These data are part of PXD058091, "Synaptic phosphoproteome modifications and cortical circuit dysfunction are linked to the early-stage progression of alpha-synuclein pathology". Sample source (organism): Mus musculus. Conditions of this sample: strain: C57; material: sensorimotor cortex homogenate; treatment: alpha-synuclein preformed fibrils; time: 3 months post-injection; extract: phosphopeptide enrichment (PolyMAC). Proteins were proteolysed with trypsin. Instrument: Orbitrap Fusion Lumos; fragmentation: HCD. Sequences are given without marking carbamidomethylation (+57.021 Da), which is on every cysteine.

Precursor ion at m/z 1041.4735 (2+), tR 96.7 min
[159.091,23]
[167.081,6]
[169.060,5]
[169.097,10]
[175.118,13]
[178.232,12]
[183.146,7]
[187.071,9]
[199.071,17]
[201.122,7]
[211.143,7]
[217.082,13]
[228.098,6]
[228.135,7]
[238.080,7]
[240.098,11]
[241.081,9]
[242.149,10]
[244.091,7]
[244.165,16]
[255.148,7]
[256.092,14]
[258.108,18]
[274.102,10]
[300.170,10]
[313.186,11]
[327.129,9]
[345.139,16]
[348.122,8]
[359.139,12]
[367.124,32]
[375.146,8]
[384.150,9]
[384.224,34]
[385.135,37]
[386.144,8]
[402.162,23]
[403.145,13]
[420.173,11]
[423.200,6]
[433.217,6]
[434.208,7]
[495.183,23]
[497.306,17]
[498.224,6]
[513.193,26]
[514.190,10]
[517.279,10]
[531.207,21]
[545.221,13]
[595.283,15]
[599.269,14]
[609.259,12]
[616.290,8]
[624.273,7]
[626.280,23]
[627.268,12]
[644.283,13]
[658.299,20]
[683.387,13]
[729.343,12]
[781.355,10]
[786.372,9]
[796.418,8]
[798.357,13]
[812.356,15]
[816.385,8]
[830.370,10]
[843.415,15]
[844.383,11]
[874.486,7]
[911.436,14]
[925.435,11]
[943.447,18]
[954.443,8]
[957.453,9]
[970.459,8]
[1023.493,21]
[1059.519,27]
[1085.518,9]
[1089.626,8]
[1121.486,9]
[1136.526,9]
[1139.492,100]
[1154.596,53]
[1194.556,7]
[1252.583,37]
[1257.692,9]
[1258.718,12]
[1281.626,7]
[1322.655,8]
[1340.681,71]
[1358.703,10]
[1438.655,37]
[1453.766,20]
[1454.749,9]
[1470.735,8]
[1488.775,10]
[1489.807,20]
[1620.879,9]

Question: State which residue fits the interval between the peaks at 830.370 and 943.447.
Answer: The step is 113.077; leucine or isoleucine (L/I) has residue mass 113.084 and matches it.

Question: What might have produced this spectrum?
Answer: EGSEQIWLPTCWLAS(ph)PK
Match probability: 99%

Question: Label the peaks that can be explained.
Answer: 1139.492: y9, 1340.681: y11-H3PO4, 1154.596: y10-H3PO4, 385.135: b4-H2O, 1252.583: y10, 1438.655: y11, 384.224: y4-H3PO4, 513.193: b5-H2O, 159.091: imm(W), 402.162: internal GSEQ, 626.280: b6-H2O, 531.207: b5, 1453.766: y12-H3PO4, 658.299: internal PTCWL, 943.447: b8, 258.108: internal EQ, 497.306: y5-H3PO4, 199.071: internal SE-H2O, 345.139: internal SEQ, 244.165: y2, 843.415: y7-H3PO4, 595.283: y5, 812.356: b7-H2O, 256.092: b3-H2O, 644.283: b6, 683.387: y6-H3PO4, 217.082: internal SE, 403.145: b4, 359.139: internal PTC, 627.268: b6-NH3, 240.098: internal EQ-H2O, 313.186: y3-H3PO4, 925.435: b8-H2O, 242.149: internal QI, 781.355: y6, 274.102: b3, 830.370: b7, 300.170: internal IW, 1121.486: y9-H2O, 327.129: internal SEQ-H2O, 187.071: b2, 616.290: a6, 211.143: internal LP, 169.060: b2-H2O

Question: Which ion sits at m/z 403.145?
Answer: m/z 403.145 is assigned as b4, that is, the first 4 residues (EGSE), charge 1+.

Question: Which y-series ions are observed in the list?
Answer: y2, y5, y6, y9, y10 and y11.